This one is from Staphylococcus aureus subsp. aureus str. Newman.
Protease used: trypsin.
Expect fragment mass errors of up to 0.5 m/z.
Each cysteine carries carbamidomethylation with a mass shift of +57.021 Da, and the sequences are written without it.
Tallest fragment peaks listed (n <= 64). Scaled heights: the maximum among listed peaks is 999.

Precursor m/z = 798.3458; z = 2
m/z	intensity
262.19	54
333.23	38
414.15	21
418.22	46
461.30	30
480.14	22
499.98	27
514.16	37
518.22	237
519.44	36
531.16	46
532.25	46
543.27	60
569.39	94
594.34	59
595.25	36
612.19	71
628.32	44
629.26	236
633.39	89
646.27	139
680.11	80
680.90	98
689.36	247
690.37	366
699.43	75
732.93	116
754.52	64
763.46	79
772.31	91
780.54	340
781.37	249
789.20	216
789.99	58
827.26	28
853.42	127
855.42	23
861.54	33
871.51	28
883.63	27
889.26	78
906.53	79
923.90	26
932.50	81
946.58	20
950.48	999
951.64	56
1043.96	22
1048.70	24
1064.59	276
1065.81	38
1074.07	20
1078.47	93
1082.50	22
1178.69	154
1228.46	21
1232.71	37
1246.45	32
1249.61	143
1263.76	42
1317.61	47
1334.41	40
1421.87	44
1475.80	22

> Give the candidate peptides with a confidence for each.
MSQANNPYGDGQASR
Chance of being right: 99%

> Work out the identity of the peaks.
262.19 -> y2+ | 333.23 -> y3+ | 418.22 -> b4+ | 461.30 -> y4+ | 518.22 -> y5+ | 532.25 -> b5+ | 628.32 -> b6-H2O+ | 629.26 -> b6-NH3+ | 633.39 -> y6+ | 646.27 -> b6+ | 689.36 -> y13++ | 690.37 -> y7+ | 732.93 -> y14++ | 789.20 -> p-H2O++ | 853.42 -> y8+ | 906.53 -> b8+ | 932.50 -> y9-H2O+ | 950.48 -> y9+ | 951.64 -> y9+ isotope | 1064.59 -> y10+ | 1078.47 -> b10+ | 1178.69 -> y11+ | 1246.45 -> b12-NH3+ | 1249.61 -> y12+ | 1317.61 -> b13-NH3+

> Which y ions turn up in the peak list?
y2, y3, y4, y5, y6, y7, y8, y9, y10, y11, y12, y13 and y14.

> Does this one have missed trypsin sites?
There are none.

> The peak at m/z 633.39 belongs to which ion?
The peak at m/z 633.39 comes from y6+, that is, the last 6 residues (DGQASR), charge 1+.

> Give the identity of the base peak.
The peak at m/z 950.48 is assigned to y9+, which represents the last 9 residues (PYGDGQASR), charge 1+.